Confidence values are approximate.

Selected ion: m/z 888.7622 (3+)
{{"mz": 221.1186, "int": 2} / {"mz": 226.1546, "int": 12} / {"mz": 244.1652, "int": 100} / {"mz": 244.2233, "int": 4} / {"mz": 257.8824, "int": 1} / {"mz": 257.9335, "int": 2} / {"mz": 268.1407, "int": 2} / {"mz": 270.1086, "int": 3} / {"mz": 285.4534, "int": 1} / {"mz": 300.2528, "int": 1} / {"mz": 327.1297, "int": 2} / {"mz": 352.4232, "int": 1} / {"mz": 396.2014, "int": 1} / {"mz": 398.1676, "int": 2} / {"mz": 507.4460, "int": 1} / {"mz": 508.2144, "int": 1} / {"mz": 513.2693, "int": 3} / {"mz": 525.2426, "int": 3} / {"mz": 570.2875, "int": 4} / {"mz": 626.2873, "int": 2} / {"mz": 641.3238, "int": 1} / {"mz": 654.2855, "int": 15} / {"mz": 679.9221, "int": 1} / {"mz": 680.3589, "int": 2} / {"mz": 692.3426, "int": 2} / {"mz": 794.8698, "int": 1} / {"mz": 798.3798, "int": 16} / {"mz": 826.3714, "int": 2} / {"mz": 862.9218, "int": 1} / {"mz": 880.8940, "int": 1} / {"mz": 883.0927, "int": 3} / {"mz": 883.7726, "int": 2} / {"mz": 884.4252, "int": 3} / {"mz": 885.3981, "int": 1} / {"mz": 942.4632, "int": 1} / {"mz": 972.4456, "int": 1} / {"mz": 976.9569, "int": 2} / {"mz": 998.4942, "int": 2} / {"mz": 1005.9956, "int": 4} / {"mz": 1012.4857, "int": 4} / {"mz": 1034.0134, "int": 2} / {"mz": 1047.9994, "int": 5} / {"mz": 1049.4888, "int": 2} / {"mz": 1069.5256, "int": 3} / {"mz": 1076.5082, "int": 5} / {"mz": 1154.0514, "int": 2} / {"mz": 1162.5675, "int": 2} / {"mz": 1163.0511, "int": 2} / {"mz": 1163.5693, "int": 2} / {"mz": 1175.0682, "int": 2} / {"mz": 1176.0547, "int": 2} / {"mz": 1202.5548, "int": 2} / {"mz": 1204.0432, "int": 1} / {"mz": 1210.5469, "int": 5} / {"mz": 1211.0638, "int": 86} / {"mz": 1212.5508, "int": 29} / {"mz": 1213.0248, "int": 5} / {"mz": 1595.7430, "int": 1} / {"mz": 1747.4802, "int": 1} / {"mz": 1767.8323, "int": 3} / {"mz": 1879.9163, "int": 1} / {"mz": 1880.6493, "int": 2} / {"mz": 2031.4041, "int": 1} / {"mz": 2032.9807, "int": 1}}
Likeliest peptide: [-17.0265]-QRQEEPPPGPQRPDQSAAAAGPGDPK
Match confidence: 90%
Close rivals: none
Modifications: cyclisation to pyroglutamate on the N-terminus
Matched intensity: 75%
Cleavages seen: 11 of 25
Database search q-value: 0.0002
Source protein: Telomerase RNA component interacting RNase (TRIR, Q9BQ61)
Order taken from the database: Q1-R2, P6-R12, P13-D14, Q15-A18, P22-D24, P25-K26
Marked peaks: 244.1652 (y2), 513.2693 (y5), 570.2875 (y6), 641.3238 (y7), 1069.5256 (y12), 1005.9956 (y21++), 268.1407 (b2), 396.2014 (b3), 525.2426 (b4), 654.2855 (b5), 692.3426 (b12++), 1595.7430 (b14), 798.3798 (b14++), 976.9569 (b18++), 1012.4857 (b19++), 1047.9994 (b20++), 1076.5082 (b21++), 1211.0638 (b24++), 226.1546 (y2-H2O), 508.2144 (b4-NH3), 1210.5469 (b11-NH3), 1202.5548 (b24-NH3++), 626.2873 (a5), 883.0927 (precursor-NH3+++), 270.1086 (internal PGD), 327.1297 (internal GPGD)

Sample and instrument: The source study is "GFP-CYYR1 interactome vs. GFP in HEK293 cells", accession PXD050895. Taxon: Homo sapiens. Sample details: strain: HEK293; material: cell lysate; extract: GFP-Trap affinity pull-down. Peptides were generated by digestion with trypsin. For these measurements the instrument was Q Exactive HF-X and fragmentation was done by HCD.